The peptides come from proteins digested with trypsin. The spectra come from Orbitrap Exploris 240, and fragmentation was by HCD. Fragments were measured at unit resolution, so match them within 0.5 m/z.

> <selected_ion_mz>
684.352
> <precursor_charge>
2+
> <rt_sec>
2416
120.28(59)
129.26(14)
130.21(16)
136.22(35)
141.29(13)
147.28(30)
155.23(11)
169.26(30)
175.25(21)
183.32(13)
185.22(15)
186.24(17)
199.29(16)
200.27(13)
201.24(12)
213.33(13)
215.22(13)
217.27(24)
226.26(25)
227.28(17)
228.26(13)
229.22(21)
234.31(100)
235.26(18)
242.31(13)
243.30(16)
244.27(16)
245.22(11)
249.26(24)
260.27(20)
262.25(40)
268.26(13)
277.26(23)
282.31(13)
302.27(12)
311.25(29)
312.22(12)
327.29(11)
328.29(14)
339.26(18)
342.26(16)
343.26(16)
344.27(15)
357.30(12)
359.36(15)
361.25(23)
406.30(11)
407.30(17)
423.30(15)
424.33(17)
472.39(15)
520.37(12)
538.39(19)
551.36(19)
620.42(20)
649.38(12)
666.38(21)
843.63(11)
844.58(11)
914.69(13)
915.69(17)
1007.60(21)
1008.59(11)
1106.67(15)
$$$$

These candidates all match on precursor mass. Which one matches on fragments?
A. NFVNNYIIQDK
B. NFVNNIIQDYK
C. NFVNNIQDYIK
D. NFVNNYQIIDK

Answer: C

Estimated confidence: very strong, 99%
Ion assignments:
  147.28 y1
  260.27 y2
  423.30 y3
  538.39 y4
  666.38 y5
  1007.60 y8
  1106.67 y9
  262.25 b2
  361.25 b3
  129.26 y1-H2O
  242.31 y2-H2O
  406.30 y3-NH3
  520.37 y4-H2O
  649.38 y5-NH3
  234.31 a2
  120.28 F immonium
  136.22 Y immonium
  1008.59 y8 iso1